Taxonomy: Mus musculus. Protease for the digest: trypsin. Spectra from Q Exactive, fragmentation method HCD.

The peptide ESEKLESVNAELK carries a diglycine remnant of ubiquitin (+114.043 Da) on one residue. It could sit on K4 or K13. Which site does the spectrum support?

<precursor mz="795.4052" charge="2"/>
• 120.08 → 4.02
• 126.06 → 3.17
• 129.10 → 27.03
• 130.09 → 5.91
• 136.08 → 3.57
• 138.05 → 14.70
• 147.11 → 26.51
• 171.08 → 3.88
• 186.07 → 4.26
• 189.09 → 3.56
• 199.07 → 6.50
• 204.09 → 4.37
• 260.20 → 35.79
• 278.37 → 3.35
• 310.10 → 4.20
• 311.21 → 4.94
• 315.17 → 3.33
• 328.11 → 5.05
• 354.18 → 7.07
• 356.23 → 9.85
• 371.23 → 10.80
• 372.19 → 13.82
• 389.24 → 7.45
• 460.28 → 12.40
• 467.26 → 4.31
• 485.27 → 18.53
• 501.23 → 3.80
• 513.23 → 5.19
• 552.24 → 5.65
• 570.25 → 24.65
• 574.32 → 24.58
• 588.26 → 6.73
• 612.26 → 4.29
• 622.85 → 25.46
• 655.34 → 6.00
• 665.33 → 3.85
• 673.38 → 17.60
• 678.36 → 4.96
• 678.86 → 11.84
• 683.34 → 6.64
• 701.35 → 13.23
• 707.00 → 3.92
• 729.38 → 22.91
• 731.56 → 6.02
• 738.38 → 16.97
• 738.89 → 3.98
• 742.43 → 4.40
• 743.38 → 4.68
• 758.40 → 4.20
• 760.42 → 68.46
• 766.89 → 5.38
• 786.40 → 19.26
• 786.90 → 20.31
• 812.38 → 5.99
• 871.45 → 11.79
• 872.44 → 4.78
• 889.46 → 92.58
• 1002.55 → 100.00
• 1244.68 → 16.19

The site that agrees with y7 at 760.42, y8 at 889.46 and y9 at 1002.55 is K4 and not K13. Modified at K4: ESEK[GG]LESVNAELK.

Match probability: 99%
Fragment ions:
| m/z | ion |
|---|---|
| 147.11 | y1 |
| 260.20 | y2 |
| 389.24 | y3 |
| 460.28 | y4 |
| 574.32 | y5 |
| 673.38 | y6 |
| 760.42 | y7 |
| 889.46 | y8 |
| 1002.55 | y9 |
| 1244.68 | y10 |
| 622.85 | y10^2 |
| 588.26 | b4 |
| 701.35 | b5 |
| 129.10 | y1-H2O |
| 130.09 | y1-NH3 |
| 371.23 | y3-H2O |
| 871.45 | y8-H2O |
| 872.44 | y8-NH3 |
| 678.36 | y11-H2O^2 |
| 678.86 | y11-NH3^2 |
| 199.07 | b2-H2O |
| 328.11 | b3-H2O |
| 570.25 | b4-H2O |
| 683.34 | b5-H2O |
| 812.38 | b6-H2O |
| 189.09 | a2 |
| 786.40 | parent-H2O^2 |
| 786.90 | parent-NH3^2 |
| 354.18 | internal EK[GG]-H2O |
| 356.23 | internal K[GG]L |
| 372.19 | internal EK[GG] |
| 467.26 | internal EK[GG]L-H2O |
| 485.27 | internal EK[GG]L |